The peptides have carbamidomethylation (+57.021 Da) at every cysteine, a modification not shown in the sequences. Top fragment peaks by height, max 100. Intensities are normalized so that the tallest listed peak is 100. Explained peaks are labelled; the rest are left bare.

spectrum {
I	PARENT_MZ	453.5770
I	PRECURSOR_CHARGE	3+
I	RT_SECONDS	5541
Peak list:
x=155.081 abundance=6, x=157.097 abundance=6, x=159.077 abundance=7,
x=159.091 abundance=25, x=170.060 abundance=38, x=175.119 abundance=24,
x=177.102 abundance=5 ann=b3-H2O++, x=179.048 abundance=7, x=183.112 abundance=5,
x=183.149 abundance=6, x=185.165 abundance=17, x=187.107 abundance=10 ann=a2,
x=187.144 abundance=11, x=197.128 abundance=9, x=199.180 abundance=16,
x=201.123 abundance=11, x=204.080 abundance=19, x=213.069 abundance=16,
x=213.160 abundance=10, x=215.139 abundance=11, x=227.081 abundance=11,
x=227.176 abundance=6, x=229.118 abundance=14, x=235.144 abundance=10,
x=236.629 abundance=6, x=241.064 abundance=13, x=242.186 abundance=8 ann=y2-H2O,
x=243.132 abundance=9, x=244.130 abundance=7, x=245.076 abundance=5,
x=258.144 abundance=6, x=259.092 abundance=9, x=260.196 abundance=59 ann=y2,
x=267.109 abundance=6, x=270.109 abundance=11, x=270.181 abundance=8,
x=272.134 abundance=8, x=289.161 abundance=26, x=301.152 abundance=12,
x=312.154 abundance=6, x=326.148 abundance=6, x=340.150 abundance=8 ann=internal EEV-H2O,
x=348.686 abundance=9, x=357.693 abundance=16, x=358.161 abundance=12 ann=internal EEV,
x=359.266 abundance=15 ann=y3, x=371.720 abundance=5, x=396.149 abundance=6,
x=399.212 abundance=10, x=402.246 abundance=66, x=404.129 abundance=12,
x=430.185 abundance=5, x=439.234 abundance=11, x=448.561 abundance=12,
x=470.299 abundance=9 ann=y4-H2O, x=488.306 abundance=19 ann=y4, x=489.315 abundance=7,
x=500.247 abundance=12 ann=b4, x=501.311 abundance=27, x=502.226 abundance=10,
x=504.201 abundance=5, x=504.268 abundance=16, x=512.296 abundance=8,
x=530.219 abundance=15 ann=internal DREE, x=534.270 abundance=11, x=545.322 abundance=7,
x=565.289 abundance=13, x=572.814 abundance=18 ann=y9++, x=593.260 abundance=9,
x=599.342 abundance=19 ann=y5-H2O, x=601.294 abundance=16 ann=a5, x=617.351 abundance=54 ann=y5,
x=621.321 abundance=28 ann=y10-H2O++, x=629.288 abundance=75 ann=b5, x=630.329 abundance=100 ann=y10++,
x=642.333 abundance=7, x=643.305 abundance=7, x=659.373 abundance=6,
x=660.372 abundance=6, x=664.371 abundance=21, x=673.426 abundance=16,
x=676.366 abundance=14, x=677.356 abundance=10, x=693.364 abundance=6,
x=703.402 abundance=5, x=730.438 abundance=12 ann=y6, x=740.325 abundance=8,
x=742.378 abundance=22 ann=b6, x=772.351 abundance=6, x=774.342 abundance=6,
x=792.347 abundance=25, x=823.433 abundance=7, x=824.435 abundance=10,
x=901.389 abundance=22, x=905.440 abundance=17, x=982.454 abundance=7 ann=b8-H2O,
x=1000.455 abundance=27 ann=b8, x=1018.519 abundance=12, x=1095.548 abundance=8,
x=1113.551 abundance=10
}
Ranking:
1. VDREELEEVLK, probability 0.99
Chemical formula: C58H99N15O22; Calculated mass: 1357.7089 Da; Precursor error: +0.2 ppm; Explained intensity: 37%; Bond coverage: 8 of 10; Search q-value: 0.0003; Source protein: Beta sliding clamp (dnaN, O67725); Residues: 5-15; Organism: Aquifex aeolicus; Neutral mass: 1357.709 Da; Order not shown by the fragments: R3-E4, L10-K11

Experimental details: This sample is of Aquifex aeolicus origin. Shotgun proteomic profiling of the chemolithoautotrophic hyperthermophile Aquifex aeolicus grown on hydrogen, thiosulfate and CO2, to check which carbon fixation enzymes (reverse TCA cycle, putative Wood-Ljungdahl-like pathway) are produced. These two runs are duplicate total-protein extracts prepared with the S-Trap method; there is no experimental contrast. The sample: strain: VF5; material: cells; medium: SME mineral medium with thiosulfate under H2/CO2; time: late exponential phase; extract: total protein extract (5% SDS), S-Trap digestion. The enzyme used for digestion was trypsin. Precursors were fragmented using HCD; instrument: Q Exactive.